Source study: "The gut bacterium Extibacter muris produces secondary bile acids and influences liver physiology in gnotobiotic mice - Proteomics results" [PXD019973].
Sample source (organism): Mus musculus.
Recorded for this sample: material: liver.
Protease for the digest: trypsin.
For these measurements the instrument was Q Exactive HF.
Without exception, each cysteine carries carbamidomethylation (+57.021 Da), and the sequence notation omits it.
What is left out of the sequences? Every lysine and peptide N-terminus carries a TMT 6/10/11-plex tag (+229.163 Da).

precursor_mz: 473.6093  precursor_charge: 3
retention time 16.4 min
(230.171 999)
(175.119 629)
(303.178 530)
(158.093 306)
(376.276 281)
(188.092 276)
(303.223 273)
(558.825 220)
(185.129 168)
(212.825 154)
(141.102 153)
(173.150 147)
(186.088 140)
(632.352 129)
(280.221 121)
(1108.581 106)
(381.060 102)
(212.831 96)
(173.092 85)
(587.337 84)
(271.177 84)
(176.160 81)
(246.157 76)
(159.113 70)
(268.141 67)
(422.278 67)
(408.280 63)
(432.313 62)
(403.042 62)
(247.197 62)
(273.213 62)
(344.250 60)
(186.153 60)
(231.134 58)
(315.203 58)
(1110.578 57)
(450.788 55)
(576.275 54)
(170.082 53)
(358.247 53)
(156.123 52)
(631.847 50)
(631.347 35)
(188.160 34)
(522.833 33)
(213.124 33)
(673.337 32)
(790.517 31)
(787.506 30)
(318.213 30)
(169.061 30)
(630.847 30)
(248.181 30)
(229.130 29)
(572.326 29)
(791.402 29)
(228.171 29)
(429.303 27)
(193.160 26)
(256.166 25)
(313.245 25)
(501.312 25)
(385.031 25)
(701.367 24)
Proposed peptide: KQQGTDGAR [99%]
Modifications: only the fixed ones; Precursor mass error: +1.2 ppm; Matched intensity: 45%; Bonds covered: 7 of 8; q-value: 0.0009; From protein: Osteoclast-stimulating factor 1 (Ostf1, Q62422); Residues: 192-200; Residues whose order the peaks leave open: K1-Q2
What each peak is:
158.09,y(1)-NH3
175.12,y(1)
229.13,y(2)-NH3
230.17,whole tag
246.16,y(2)
303.18,y(3)
358.25,b(2)++
422.28,b(3)++
450.79,b(4)++
501.31,b(5)++
558.83,b(6)++
576.28,y(6)
587.34,b(7)++